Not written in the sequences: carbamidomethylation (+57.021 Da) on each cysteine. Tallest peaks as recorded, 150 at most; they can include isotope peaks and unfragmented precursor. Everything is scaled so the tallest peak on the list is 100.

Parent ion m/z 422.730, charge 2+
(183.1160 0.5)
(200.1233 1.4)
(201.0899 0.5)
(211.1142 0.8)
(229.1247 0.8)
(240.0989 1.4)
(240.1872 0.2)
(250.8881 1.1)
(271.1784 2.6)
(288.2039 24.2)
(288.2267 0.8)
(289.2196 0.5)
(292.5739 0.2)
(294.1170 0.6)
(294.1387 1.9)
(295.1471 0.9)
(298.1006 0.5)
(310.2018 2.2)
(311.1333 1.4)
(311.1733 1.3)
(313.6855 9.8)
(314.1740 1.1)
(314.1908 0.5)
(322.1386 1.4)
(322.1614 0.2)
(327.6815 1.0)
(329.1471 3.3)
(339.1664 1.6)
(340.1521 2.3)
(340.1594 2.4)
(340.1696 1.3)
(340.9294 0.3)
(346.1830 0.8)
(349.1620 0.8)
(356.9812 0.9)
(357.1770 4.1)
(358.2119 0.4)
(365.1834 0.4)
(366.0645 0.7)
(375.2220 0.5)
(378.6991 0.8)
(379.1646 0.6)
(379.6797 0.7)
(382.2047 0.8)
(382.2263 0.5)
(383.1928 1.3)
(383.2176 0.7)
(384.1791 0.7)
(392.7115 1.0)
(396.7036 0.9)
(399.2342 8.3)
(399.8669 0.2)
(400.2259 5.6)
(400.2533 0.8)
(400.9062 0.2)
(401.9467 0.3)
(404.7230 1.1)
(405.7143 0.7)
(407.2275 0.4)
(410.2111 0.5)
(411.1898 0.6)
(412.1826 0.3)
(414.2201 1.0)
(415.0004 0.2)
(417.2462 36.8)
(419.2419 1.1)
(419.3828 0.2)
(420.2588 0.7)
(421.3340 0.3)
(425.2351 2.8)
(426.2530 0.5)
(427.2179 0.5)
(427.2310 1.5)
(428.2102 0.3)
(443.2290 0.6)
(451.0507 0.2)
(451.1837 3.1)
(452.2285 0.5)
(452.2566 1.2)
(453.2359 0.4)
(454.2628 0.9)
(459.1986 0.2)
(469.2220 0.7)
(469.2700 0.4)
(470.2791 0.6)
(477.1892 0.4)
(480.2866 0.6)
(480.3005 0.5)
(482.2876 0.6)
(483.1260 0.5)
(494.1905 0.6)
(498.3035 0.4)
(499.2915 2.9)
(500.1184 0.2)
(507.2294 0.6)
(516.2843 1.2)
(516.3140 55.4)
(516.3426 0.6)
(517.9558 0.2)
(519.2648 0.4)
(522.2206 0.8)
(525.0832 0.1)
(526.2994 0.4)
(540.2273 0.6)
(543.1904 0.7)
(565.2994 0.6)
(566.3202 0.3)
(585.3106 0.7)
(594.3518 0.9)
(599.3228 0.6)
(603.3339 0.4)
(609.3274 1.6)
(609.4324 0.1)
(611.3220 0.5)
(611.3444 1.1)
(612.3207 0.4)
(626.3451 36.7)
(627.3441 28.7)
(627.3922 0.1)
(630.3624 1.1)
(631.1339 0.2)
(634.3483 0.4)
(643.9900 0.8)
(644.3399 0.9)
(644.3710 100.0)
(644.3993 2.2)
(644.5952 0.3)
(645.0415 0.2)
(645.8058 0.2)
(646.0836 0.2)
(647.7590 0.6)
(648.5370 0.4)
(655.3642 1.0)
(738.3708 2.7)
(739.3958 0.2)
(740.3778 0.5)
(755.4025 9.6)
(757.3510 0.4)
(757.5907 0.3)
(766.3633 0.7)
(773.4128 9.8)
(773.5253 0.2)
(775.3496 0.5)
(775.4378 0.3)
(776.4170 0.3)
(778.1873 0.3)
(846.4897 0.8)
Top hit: AEQVEIR (confident)
Modifications: none; Monoisotopic mass: 843.4450 Da; Backbone bonds with an ion: 5 of 6; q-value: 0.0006; Precursor neutral mass: 843.445 Da; Order not shown by the fragments: I6-R7
Fragment ions:
y5	644.37
y4	516.31
y3	417.25
y2	288.20
y6	773.41
y5-H2O(2+)	313.69
y6-H2O	755.40
y3-H2O	399.23
y3-NH3	400.23
EQV internal	357.18
b3	329.15
y4-NH3	499.29
y2-NH3	271.18
EQV-H2O internal	339.17
b3-H2O	311.13
y5-NH3(2+)	314.17
prec-NH3(2+)	414.22
y6-NH3(2+)	378.70
b4-NH3	411.19
b5-NH3	540.23
b4-H2O	410.21
b2	201.09
y4-H2O	498.30
b4	428.21

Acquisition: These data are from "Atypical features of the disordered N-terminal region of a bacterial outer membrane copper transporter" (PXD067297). The sample was taken from Caulobacter vibrioides NA1000. Sample details: strain: NA1000; medium: PYE. Digested with trypsin. Spectrometer: timsTOF Pro.